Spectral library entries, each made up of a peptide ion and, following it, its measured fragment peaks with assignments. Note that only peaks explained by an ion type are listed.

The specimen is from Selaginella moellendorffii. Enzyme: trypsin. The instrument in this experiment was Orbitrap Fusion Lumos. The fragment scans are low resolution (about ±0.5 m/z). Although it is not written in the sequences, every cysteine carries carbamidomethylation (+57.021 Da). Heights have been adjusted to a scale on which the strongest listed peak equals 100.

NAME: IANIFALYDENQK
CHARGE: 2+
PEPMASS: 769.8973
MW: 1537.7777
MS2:
299.22 → 9 (b3)
384.47 → 11 (a4)
389.32 → 11 (y3)
412.39 → 16 (b4)
446.38 → 7 (y7-H2O++)
500.40 → 8 (y4-H2O)
518.41 → 14 (y4)
542.46 → 11 (b5-NH3)
559.47 → 29 (b5)
560.47 → 8 (b5 isotope)
613.51 → 22 (b6-NH3)
614.48 → 12 (b6-NH3 isotope)
616.45 → 7 (y5-NH3)
630.54 → 27 (b6)
631.58 → 8 (b6 isotope)
633.44 → 50 (y5)
634.46 → 19 (y5 isotope)
726.60 → 44 (b7-NH3)
727.57 → 25 (b7-NH3 isotope)
743.66 → 37 (b7)
744.67 → 21 (b7 isotope)
761.30 → 35 (precursor-H2O++)
778.60 → 6 (y6-H2O)
796.51 → 100 (y6)
797.51 → 48 (y6 isotope)
889.70 → 20 (b8-NH3)
890.68 → 12 (b8-NH3 isotope)
906.64 → 24 (b8)
907.64 → 17 (b8 isotope)
909.65 → 57 (y7)
910.62 → 39 (y7 isotope)
980.71 → 74 (y8)
981.69 → 49 (y8 isotope)
1021.77 → 11 (b9)
1022.75 → 8 (b9 isotope)
1127.80 → 83 (y9)
1150.80 → 16 (b10)
1151.75 → 10 (b10 isotope)
1240.86 → 8 (y10)
Confidence in the match: 0.99